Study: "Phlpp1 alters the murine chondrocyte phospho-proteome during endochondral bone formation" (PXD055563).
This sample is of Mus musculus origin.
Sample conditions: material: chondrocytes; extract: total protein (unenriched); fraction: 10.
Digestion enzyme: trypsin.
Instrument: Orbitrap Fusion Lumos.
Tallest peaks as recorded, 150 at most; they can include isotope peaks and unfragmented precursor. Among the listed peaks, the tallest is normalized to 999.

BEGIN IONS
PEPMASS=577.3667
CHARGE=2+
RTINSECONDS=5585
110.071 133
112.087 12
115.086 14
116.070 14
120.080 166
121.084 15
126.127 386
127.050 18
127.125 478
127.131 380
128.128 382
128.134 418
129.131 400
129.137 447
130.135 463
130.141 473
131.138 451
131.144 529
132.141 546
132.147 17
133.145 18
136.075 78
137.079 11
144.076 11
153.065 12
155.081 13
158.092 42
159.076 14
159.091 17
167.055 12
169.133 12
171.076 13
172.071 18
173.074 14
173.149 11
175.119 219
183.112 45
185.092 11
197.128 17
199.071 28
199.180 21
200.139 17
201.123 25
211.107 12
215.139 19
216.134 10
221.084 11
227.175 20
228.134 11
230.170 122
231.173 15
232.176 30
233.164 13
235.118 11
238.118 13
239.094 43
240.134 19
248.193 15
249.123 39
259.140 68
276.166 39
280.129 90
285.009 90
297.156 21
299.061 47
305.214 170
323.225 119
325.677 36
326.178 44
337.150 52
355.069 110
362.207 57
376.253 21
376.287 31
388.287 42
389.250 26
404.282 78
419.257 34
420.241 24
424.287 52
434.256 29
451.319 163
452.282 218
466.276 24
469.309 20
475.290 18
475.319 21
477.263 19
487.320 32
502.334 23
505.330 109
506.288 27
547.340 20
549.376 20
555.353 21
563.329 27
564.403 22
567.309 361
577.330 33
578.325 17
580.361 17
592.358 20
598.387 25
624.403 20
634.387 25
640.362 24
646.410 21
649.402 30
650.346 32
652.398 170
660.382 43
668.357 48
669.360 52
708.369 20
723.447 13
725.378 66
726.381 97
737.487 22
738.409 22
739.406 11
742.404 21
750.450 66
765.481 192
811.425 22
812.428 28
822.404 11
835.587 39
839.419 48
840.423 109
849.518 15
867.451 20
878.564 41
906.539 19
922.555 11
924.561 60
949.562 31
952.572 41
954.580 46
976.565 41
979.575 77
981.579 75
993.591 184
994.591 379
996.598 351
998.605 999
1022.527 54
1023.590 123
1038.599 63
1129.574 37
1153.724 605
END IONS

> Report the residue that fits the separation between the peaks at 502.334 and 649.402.
The distance between the peaks is 147.068, which fits the residue mass of phenylalanine (F), 147.068.

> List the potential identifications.
- [TMTpro]-VTFLITR [0.99]

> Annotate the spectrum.
175.119 -> y1; 276.166 -> y2; 389.250 -> y3; 502.334 -> y4; 649.402 -> y5; 750.450 -> y6; 404.282 -> b1; 505.330 -> b2; 652.398 -> b3; 765.481 -> b4; 878.564 -> b5; 158.092 -> y1-NH3; 259.140 -> y2-NH3; 487.320 -> b2-H2O; 634.387 -> b3-H2O; 376.287 -> a1; 624.403 -> a3; 737.487 -> a4; 1153.724 -> p; 112.087 -> Imm-R-NH3; 120.080 -> Imm-F; 305.214 -> cleaved tag; 126.127 -> reporter ion; 127.125 -> reporter ion; 127.131 -> reporter ion; 128.128 -> reporter ion; 128.134 -> reporter ion; 129.131 -> reporter ion; 129.137 -> reporter ion; 130.135 -> reporter ion; 130.141 -> reporter ion; 131.138 -> reporter ion; 131.144 -> reporter ion; 132.141 -> reporter ion; 132.147 -> reporter ion; 133.145 -> reporter ion; 121.084 -> Imm-F 13C

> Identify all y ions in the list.
y1, y2, y3, y4, y5 and y6.

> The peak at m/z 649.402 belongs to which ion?
The ion y5 gives the peak at m/z 649.402; it corresponds to the last 5 residues (FLITR), charge 1+.

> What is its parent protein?
CAAX box 1 homolog A (Human) (Rtl8b, Q9D1F0), residues 65 to 71.